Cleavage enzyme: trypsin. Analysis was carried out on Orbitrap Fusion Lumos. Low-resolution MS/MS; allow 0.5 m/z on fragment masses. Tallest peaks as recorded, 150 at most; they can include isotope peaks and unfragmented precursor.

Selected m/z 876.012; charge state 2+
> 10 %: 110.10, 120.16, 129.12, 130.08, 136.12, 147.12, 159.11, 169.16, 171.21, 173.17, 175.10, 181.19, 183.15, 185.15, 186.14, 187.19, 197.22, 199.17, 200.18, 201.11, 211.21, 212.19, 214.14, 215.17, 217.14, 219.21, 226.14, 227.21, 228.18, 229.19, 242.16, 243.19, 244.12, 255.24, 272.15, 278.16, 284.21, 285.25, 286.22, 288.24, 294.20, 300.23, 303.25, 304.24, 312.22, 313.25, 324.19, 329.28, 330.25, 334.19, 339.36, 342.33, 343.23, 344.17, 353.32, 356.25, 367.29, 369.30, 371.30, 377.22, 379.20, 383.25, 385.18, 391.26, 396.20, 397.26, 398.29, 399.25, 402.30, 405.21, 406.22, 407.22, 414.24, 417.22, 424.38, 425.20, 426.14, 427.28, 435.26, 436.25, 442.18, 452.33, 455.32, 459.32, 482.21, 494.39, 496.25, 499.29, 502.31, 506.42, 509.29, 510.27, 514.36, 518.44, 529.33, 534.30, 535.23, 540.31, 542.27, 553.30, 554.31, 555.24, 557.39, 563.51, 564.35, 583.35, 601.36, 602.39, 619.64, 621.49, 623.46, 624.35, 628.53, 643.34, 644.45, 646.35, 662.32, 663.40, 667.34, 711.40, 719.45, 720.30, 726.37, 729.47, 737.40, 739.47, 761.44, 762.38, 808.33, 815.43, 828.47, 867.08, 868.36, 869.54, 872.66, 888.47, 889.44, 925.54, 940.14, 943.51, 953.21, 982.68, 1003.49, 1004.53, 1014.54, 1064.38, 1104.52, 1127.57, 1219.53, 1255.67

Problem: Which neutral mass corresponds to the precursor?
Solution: 1750.009 Da; that is (m/z − 1.00728) times 2.

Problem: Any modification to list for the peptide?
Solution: Yes, namely cyclisation to pyroglutamate on the N-terminus.

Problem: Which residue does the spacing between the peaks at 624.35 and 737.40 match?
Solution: The separation is 113.05, consistent with leucine or isoleucine (L/I) at residue mass 113.08.

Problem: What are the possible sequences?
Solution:
1. [Gln->pyro-Glu]-QVTIAQLADVKPLLMK, probability 0.99

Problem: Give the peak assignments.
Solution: 129.12 y1-H2O, 147.12 y1, 183.15 a2, 278.16 y2, 284.21 a3, 294.20 b3-H2O, 312.22 b3, 391.26 y3, 397.26 a4, 407.22 b4-H2O, 425.20 b4, 426.14 b4 M+1, 496.25 b5, 583.35 y5-H2O, 601.36 y5, 602.39 y5 M+1, 624.35 b6, 719.45 b7-H2O, 729.47 y6, 737.40 b7, 808.33 b8, 828.47 y7, 867.08 prec-H2O^2, 925.54 y8-H2O, 943.51 y8, 1014.54 y9, 1127.57 y10, 1255.67 y11

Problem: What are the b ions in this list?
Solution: b3, b4, b5, b6, b7 and b8.